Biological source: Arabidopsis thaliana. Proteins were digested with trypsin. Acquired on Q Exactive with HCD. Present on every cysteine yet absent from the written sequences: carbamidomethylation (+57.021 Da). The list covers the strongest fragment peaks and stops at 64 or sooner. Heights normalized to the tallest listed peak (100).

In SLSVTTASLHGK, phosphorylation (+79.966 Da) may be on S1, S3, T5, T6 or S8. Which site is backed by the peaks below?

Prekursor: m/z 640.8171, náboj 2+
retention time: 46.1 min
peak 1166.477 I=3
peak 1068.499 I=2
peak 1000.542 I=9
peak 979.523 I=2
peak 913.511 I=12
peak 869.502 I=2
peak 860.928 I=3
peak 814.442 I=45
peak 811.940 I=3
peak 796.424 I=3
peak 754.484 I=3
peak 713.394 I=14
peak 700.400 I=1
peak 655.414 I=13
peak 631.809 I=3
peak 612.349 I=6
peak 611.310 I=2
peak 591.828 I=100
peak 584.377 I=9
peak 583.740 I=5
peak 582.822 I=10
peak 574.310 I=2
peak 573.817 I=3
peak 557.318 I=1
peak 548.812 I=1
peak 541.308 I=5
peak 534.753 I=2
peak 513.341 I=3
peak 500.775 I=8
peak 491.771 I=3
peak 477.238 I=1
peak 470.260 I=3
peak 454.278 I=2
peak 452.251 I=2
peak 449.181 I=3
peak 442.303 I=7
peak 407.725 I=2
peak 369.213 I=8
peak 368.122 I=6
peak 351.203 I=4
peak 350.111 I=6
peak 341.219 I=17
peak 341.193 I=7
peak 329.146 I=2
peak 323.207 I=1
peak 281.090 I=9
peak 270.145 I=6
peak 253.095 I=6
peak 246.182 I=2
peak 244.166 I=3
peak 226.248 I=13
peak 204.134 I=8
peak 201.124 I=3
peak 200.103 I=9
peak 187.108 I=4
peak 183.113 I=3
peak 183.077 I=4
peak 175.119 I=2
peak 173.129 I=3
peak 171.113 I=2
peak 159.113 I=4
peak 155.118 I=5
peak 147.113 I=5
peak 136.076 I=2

S1, not S3, is consistent with b2 at 281.090, y10²⁺ at 500.775 and y10 at 1000.542. The ions b2 at 281.090, y8 at 814.442 and y9 at 913.511 fit S1 and not T5. Compatible with y7 at 713.394, y8 at 814.442 and y9 at 913.511: S1. Not compatible: T6. The modification is on S1: S[+79.9663]LSVTTASLHGK.

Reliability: firm
Matched peaks: 591.828 [precursor-H3PO4²⁺], 814.442 [y8], 713.394 [y7], 913.511 [y9], 281.090 [b2], 1000.542 [y10], 204.134 [y2], 369.213 [b4-H3PO4], 500.775 [y10²⁺], 341.193 [y3], 270.145 [b3-H3PO4], 612.349 [y6], 350.111 [b3-H2O], 368.122 [b3], 253.095 [a2], 147.113 [y1], 541.308 [y5], 187.108 [y2-NH3], 470.260 [b5-H3PO4], 183.113 [b2-H3PO4], 449.181 [b4-H2O], 173.129 [internal LS-CO], 631.809 [precursor-H2O²⁺], 201.124 [internal LS], 491.771 [y10-H2O²⁺], 407.725 [y8²⁺], 979.523 [b10-H3PO4], 454.278 [y4], 557.318 [y11²⁺]